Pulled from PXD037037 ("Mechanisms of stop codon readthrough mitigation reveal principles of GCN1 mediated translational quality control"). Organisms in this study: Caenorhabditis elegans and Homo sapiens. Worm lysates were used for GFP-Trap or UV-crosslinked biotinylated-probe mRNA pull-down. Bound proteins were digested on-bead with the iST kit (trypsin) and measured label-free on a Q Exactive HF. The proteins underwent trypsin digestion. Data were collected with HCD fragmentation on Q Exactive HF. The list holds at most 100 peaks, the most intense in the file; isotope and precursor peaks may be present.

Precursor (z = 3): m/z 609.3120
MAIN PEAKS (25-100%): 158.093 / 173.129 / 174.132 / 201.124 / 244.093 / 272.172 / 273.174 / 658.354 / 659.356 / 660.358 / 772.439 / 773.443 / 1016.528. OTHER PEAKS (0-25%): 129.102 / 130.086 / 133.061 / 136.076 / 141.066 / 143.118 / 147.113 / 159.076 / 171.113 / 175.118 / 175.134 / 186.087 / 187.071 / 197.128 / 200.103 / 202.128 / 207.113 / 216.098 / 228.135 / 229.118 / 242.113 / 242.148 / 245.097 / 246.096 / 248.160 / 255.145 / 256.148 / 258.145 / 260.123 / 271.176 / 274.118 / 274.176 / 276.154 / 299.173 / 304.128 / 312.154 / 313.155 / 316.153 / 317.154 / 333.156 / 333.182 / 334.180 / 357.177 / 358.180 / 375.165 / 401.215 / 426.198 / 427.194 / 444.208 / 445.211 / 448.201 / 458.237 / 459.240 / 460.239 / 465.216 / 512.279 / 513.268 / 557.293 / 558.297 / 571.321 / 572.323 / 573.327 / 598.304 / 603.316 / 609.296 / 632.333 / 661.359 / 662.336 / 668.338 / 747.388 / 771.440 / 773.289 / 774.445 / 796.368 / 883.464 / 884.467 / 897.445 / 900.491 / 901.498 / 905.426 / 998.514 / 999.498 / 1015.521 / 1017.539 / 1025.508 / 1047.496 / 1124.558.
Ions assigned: 158.093 -> a2 | 186.087 -> b2 | 1025.508 -> y10 | 147.113 -> y1 | 129.102 -> y1-H2O | 603.316 -> p-H2O^3+ | 448.201 -> y4 | 258.145 -> y2-H2O | 276.154 -> y2 | 130.086 -> y1-NH3 | 662.336 -> y14^2+ | 1124.558 -> y11 | 632.333 -> y6 | 897.445 -> y8 | 598.304 -> y12^2+ | 333.156 -> b3 | 747.388 -> y16^2+
Assignment: NAFGLGAAVGAHQAIGDEK
Probability correct: 90%
Could also be: none
Precursor error: +1.3 ppm; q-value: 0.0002; From protein: VWFA domain-containing protein (CELE_T14B4.3, Q22482); Measured neutral mass: 1824.914 Da; Stretches of unproven order: N1-A2, G4-L5, G6-A7, G10-A11, H12-Q13, A14-I15, G16-D17
Another precursor seems to contribute: SLDQLSLGEPR (2+, m/z 607.82): 175.118 -> y1 | 201.124 -> b2 | 272.172 -> y2 | 401.215 -> y3 | 444.208 -> b4 | 458.237 -> y4 | 557.293 -> b5 | 571.321 -> y5 | 658.354 -> y6 | 771.440 -> y7